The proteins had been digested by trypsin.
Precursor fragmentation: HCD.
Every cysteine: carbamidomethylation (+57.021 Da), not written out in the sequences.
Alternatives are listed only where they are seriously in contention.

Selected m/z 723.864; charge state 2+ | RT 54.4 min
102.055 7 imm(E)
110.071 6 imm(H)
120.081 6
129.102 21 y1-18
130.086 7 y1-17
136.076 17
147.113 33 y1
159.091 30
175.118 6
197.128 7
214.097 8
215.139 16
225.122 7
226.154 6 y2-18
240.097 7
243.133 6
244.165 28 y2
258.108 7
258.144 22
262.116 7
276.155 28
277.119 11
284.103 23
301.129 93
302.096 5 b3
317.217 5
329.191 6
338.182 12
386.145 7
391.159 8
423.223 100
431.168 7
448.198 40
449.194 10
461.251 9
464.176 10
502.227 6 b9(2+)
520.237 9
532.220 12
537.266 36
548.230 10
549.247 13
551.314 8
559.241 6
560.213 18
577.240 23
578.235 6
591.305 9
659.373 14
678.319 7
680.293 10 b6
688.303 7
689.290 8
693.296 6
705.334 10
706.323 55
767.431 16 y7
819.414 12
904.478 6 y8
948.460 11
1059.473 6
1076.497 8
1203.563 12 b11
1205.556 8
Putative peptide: DADLQHPPETVPK [moderate]
Precursor neutral mass: 1445.713 Da